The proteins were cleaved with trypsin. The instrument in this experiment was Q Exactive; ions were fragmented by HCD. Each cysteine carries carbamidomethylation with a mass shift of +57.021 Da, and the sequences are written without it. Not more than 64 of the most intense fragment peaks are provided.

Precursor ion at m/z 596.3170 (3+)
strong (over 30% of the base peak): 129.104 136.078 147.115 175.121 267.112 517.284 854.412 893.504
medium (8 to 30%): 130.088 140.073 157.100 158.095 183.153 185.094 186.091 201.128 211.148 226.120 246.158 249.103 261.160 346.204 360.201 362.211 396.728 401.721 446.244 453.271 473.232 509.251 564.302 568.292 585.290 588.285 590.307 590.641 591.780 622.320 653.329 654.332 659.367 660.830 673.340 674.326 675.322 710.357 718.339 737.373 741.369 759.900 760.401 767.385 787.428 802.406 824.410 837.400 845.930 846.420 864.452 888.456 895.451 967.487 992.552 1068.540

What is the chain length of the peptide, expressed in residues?
Number of residues: 15.

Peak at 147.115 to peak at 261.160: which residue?
Gap 114.045: asparagine (N), residue mass 114.043.

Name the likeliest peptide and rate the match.
HENKPLTLSNYQTNK
Confidence in the match: almost certain

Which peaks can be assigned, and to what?
| m/z | ion |
|---|---|
| 147.115 | y1 |
| 261.160 | y2 |
| 362.211 | y3 |
| 653.329 | y5 |
| 767.385 | y6 |
| 854.412 | y7 |
| 967.487 | y8 |
| 1068.540 | y9 |
| 267.112 | b2 |
| 509.251 | b4 |
| 360.201 | b6²⁺ |
| 129.104 | y1-H2O |
| 130.088 | y1-NH3 |
| 473.232 | y4-NH3 |
| 249.103 | b2-H2O |
| 588.285 | b5-H2O |
| 401.721 | b7-H2O²⁺ |
| 590.307 | precursor-H2O³⁺ |
| 590.641 | precursor-NH3³⁺ |
| 136.078 | imm. Y |

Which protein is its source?
Cystatin-B (CSTB, P04080), residues 75 to 89.

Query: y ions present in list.
y1, y2, y3, y5, y6, y7, y8 and y9.